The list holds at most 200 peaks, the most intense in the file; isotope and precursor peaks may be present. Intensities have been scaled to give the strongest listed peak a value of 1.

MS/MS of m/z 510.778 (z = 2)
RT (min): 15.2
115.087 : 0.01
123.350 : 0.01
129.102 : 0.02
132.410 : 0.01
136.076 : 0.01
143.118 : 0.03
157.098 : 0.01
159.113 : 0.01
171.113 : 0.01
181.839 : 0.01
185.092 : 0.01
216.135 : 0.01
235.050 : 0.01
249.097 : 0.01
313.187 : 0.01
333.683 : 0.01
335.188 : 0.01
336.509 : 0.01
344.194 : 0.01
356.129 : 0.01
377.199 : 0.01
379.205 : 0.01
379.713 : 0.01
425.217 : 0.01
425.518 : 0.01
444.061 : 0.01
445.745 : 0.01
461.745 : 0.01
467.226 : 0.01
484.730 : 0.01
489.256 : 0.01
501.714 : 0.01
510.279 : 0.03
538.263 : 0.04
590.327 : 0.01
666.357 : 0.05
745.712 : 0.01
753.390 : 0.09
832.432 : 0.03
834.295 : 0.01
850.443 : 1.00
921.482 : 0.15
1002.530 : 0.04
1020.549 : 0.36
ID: VAPSKAREY
Confidence in the match: 0.99
Elemental formula: C45H73N13O14
Cleavages seen: 6 of 8
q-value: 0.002
Protein match: MICOS complex subunit MIC13 (MICOS13, Q5XKP0)
Residues: 97-105
Species: Homo sapiens
Precursor neutral mass: 1019.541 Da
Labelled peaks:
ion	m/z
y7	850.443
precursor	1020.549
y8	921.482
y6	753.390
y5	666.357
y4	538.263
y7-H2O	832.432
a2	143.118
b2	171.113
int. PS	185.092
y6++	377.199
int. PSK	313.187
int. PS-CO	157.098
y3	467.226
y5++	333.683
int. SK	216.135
imm Y	136.076

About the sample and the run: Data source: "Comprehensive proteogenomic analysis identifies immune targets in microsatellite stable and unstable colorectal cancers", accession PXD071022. The biological material was derived from Homo sapiens. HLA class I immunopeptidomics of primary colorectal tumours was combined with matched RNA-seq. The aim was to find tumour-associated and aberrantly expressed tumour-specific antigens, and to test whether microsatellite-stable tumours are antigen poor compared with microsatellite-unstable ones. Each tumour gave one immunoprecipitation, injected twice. Recorded for this sample: material: primary tumor tissue (colon); clinical group: colorectal adenocarcinoma; extract: HLA class I peptides (W6/32 immunoprecipitation). The workflow contained no protease digestion step. Tandem mass spectra were obtained on Orbitrap Ascend.